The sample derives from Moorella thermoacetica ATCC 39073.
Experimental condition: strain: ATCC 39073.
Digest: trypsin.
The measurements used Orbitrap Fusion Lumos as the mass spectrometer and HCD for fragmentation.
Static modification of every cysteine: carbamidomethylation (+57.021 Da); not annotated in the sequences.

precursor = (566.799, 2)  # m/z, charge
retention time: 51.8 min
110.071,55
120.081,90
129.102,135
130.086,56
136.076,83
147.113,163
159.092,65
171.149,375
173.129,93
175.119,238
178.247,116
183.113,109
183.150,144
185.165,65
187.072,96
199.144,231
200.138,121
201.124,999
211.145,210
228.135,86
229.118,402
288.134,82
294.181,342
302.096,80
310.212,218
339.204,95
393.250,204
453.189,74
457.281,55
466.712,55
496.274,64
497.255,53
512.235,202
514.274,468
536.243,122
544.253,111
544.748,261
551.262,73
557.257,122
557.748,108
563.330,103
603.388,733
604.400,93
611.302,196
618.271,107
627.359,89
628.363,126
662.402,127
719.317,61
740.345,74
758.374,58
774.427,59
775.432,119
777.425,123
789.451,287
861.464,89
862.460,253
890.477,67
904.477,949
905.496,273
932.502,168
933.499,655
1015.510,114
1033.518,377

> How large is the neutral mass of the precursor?
Computed: 1131.583 Da. Method: (m/z − 1.00728) × 2.

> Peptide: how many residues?
Peptide length = 10 residues.

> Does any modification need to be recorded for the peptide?
None to report.

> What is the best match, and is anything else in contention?
VEDGEPLVFK - confident, 99%

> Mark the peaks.
120.081 imm(F) | 129.102 y(1)-H2O | 130.086 y(1)-NH3 | 147.113 y(1) | 201.124 a(2) | 229.118 b(2) | 294.181 y(2) | 302.096 int. EDG | 310.212 int. PLV | 393.250 y(3) | 457.281 int. PLVF | 603.388 y(5) | 740.345 b(7) | 789.451 y(7) | 904.477 y(8) | 1015.510 y(9)-H2O | 1033.518 y(9)
Apparently also in the isolation window: VVASFLPGQGR, charge 2, m/z 565.82; its peaks: 175.119 y(1) | 199.144 b(2) | 514.274 y(5) | 627.359 y(6) | 774.427 y(7) | 861.464 y(8)